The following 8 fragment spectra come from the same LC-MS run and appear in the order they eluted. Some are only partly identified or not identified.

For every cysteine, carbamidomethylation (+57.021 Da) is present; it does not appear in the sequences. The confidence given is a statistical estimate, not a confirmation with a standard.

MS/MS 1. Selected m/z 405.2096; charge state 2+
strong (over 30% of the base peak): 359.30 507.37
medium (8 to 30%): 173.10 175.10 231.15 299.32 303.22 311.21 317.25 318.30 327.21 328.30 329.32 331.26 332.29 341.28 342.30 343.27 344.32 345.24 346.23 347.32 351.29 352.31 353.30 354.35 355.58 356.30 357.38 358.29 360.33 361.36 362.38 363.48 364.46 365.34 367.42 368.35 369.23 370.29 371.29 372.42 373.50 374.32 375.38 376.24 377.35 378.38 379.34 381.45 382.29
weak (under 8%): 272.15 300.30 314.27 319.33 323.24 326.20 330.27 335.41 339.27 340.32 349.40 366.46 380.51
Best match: unknown

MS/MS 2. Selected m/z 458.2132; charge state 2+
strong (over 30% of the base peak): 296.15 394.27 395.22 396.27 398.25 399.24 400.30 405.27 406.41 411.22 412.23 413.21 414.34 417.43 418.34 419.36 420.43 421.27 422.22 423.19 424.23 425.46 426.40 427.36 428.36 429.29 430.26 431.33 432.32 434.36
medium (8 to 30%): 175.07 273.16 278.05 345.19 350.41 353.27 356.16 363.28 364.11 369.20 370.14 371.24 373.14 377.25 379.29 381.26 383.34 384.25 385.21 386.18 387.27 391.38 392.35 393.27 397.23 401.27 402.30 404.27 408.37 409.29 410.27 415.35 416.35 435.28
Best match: not identified

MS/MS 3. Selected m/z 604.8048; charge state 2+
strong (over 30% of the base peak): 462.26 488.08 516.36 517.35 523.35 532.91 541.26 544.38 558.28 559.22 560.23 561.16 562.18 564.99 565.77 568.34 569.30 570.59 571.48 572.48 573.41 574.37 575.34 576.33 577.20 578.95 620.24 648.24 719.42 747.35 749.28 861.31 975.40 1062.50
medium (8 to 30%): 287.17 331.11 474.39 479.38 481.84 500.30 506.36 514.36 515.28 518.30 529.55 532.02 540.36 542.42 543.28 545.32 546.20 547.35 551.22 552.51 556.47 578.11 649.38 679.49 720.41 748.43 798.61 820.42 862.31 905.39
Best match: FRETNVNNSK (90%)
Order not shown by the fragments: F1-R2, E3-N5
Matched peaks:
287.17	b2-NH3
331.11	y3-NH3
462.26	y4
648.24	b5
649.38	b5 iso1
747.35	b6
748.43	b6 iso1
861.31	b7
862.31	b7 iso1
905.39	y8
975.40	b8
1062.50	b9

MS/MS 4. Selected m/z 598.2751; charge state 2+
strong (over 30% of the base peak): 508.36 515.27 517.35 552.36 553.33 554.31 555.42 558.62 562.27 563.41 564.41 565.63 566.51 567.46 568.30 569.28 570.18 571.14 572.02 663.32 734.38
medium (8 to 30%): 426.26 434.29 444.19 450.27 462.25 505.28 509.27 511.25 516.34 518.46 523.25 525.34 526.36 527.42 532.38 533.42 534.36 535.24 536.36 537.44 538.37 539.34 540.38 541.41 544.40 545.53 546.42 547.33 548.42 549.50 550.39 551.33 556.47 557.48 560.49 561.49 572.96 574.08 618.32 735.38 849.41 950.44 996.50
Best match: SGTTDAASADATK (98%)
Order not shown by the fragments: S1-G2, A7-S8, D10-K13
Matched peaks:
434.29	y4
444.19	b5-H2O
462.25	b5
505.28	y5
526.36	y11^2+
533.42	b6
663.32	y7
734.38	y8
735.38	y8 iso1
849.41	y9
950.44	y10

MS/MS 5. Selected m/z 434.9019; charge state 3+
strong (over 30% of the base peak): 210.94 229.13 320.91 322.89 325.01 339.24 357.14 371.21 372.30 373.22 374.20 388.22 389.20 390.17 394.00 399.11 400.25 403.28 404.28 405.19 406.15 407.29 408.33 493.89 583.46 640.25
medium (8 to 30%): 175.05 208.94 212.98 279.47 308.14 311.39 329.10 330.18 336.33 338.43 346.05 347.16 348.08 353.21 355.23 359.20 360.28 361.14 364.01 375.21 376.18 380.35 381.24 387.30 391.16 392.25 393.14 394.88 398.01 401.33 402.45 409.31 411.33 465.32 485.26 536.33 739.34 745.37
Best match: HAVLHNQEGIGK (85%)
Order not shown by the fragments: L4-H5, N6-E8, I10-K12
Matched peaks:
208.94	b2
308.14	b3
373.22	y7^2+
465.32	b8^2+
493.89	b9^2+
583.46	y11^2+
745.37	y7

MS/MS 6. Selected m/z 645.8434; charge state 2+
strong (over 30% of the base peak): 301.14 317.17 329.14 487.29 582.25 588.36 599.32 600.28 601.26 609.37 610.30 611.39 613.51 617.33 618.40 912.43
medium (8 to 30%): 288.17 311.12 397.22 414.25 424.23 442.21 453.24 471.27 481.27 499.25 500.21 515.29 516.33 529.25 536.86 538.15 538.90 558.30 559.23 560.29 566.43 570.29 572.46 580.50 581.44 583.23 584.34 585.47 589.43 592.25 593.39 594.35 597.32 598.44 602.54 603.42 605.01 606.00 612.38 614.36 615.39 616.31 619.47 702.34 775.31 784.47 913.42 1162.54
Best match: KSYPLNTPSQR (90%)
Order not shown by the fragments: S2-Y3, P4-L5, P8-R11
Matched peaks:
487.29	y4
570.29	y5-H2O
582.25	y10^2+
588.36	y5
702.34	y6
912.43	y8
913.42	y8 iso1
1162.54	y10

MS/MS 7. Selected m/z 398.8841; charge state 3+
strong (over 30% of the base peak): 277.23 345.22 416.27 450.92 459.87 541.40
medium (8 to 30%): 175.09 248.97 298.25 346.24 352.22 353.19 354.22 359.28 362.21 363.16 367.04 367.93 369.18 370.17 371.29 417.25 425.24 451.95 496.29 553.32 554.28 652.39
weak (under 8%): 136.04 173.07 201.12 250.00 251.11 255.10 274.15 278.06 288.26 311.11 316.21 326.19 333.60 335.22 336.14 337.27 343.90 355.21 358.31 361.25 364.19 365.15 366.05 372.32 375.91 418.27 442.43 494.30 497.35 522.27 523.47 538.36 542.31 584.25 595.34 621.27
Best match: LYEHNIHIR (95%)
Order not shown by the fragments: E3-H4
Matched peaks:
136.04	Imm-Y
175.09	y1
277.23	b2
288.26	y2
425.24	y3
450.92	y7-H2O^2+
459.87	y7^2+
538.36	y4
541.40	y8^2+
652.39	y5

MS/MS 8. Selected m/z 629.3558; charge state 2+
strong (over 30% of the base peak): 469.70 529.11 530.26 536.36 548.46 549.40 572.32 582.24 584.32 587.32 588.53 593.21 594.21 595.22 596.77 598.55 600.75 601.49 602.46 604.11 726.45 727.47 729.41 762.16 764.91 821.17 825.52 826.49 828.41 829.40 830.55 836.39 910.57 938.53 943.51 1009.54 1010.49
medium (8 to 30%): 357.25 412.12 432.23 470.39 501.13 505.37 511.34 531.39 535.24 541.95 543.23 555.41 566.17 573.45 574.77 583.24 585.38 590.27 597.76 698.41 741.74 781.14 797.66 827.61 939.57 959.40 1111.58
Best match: no reliable match

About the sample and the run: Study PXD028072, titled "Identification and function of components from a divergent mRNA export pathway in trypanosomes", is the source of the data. Species: Trypanosoma cruzi Dm28c. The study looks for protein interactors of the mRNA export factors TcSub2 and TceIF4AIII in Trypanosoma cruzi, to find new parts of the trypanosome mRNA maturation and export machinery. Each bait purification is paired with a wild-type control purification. The sample: strain: Dm28c; genotype: wild type. Protein cleavage by trypsin. Acquisition was done on LTQ Orbitrap XL ETD. Fragment tolerance: 0.5 m/z.